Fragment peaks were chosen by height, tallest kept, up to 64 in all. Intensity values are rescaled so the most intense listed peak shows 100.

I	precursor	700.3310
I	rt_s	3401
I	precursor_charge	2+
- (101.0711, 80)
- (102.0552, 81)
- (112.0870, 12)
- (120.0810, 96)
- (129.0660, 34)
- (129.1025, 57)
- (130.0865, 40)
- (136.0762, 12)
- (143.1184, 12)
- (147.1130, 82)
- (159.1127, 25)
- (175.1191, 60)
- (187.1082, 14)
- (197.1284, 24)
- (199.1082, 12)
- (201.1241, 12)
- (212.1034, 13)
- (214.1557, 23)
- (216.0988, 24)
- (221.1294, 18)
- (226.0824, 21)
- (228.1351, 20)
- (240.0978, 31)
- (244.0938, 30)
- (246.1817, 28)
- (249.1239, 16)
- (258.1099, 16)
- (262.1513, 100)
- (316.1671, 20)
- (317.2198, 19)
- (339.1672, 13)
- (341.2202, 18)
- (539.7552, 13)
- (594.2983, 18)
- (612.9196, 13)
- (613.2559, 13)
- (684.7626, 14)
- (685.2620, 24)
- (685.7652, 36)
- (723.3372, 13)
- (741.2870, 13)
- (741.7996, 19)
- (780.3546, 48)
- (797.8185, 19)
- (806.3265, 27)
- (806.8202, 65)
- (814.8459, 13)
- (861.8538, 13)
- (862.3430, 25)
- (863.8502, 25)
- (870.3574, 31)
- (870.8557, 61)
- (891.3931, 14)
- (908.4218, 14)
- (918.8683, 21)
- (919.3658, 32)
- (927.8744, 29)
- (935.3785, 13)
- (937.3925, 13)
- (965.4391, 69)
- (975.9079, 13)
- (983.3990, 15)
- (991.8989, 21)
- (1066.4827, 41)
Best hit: VSFTGQGETQSMK [very high, 99%]
PTMs: none
Precursor neutral mass: 1398.647 Da
Labelled peaks: y1+ = 147.1130; y5+ = 594.2983; y6+ = 723.3372; y7+ = 780.3546; y8+ = 908.4218; y9+ = 965.4391; y10+ = 1066.4827; b2+ = 187.1082; y1-H2O+ = 129.1025; y1-NH3+ = 130.0865; y8-NH3+ = 891.3931; b3-H2O+ = 316.1671; a2+ = 159.1127; Q immonium = 101.0711; E immonium = 102.0552; F immonium = 120.0810

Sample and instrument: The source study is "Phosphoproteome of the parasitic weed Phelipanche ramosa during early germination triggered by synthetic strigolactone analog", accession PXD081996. Experimental condition: organism: Phelipanche ramosa; material: seeds. Digestion enzyme: trypsin. These are HCD spectra acquired on Orbitrap Exploris 240.